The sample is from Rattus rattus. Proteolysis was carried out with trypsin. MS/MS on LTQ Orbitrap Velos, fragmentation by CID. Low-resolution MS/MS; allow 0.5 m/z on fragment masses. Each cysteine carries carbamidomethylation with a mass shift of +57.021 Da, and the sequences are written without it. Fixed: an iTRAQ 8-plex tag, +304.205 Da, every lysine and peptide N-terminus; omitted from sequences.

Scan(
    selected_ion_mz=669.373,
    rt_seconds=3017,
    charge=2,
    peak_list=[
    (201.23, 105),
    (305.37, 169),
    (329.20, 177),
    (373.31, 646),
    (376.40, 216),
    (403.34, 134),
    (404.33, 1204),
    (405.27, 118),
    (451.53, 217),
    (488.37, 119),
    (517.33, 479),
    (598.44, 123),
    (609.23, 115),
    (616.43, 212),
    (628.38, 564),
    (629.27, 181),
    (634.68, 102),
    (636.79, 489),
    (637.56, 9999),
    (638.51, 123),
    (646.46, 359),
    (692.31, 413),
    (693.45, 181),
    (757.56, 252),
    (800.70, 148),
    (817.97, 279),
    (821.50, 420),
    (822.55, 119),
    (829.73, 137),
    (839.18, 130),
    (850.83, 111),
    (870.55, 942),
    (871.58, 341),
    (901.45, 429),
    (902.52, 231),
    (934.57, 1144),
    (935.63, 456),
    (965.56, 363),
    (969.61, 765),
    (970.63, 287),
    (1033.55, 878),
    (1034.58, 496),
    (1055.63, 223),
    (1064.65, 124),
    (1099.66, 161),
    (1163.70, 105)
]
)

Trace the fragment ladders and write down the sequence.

The neutral mass of the precursor (m/z 669.373, 2+) is 1336.731 Da.

y series, C-terminal end first, starting from the mass of water plus a proton (19.018):
y? 373.31: +354.29 = an unread stretch
y? 692.31: +319.00 = possibly R + Y (order not shown)
y? 821.50: +129.19 = E
y? 934.57: +113.07 = L/I
What is left from the last y ion to MH+: 403.17 = V with the terminal +304.21

b series, read from the N-terminus, starting from a proton (1.007):
b1 404.33: +403.32 = V with the terminal +304.21
b2 517.33: +113.00 = L/I
b3 646.46: +129.13 = E
b? 965.56: +319.10 = possibly R + Y (order not shown)
b? 1064.65: +99.09 = V
b? 1163.70: +99.05 = V
Going from the last b ion to the whole peptide (MH+ minus water): 156.03 = R

These steps get as far as VLE{319.10}VVR, leaving the gaps open. Read L as L or I.

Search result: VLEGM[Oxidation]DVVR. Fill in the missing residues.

319.10 = GM[Oxidation]D (calculated 319.084)
Whole peptide: calculated 1336.733 Da, measured 1336.731.

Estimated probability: 0.99
Assigned peaks: 373.31 y3, 692.31 y6, 821.50 y7, 934.57 y8, 404.33 b1, 517.33 b2, 646.46 b3, 965.56 b6, 1064.65 b7, 1163.70 b8, 628.38 b3-H2O, 376.40 a1, 405.27 b1 isotope, 629.27 b3-H2O isotope, 693.45 y6 isotope, 935.63 y8 isotope